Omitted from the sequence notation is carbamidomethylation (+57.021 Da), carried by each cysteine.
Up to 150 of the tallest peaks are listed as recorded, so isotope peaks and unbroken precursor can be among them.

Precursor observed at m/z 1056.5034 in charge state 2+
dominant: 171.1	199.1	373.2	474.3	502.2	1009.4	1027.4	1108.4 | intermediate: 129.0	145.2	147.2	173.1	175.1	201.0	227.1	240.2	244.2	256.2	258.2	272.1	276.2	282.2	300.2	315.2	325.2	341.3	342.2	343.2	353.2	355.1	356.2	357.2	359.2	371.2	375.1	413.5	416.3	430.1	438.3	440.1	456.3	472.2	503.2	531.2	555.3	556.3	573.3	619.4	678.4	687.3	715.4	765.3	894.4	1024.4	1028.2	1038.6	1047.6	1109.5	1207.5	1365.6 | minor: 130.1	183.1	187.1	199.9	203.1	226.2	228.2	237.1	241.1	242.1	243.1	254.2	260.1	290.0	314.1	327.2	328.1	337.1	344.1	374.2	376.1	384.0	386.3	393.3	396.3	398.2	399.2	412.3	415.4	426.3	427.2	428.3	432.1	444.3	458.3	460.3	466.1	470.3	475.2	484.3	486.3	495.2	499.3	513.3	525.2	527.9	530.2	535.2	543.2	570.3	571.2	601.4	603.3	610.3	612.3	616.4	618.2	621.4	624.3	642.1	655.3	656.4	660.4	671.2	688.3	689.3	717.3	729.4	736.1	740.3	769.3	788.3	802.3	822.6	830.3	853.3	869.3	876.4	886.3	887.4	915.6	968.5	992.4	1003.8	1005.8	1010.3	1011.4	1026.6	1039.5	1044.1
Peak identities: y1 at 147.2 | a2 at 171.1 | b2 at 199.1 | y2 at 276.2 | b3-H2O at 282.2 | b3 at 300.2 | b4-H2O at 353.2 | y3-NH3 at 356.2 | b4 at 371.2 | y3 at 373.2 | y3 isotope at 374.2 | b5 at 458.3 | y4 at 474.3 | y4 isotope at 475.2 | b6-H2O at 555.3 | b6 at 573.3 | y5-H2O at 603.3 | y5 at 621.4 | b7 at 660.4 | y6 at 678.4 | b8-H2O at 729.4 | y7 at 765.3 | y8-H2O at 876.4 | b10-H2O at 887.4 | y8 at 894.4 | y9-NH3 at 992.4 | y9 at 1009.4 | y9 isotope at 1010.3 | parent-H2O^2+ at 1047.6 | y10 at 1108.4 | y10 isotope at 1109.5 | y11 at 1207.5 | y13 at 1365.6
Matches:
1) VVTASDSSGTVVDESGFTPEK	99%
Modifications: none
Monoisotopic mass: 2110.9906 Da
Matched intensity: 39%
Bond coverage: 18 of 20
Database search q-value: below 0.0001

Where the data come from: Source species: Salmonella phage SPN3US. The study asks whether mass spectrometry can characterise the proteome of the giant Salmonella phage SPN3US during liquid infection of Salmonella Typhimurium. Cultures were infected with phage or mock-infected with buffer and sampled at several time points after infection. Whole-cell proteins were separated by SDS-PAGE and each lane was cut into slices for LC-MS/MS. Protease: trypsin. The instrument used was Orbitrap Fusion Lumos. Fragments were measured at unit resolution, so match them within 0.5 m/z.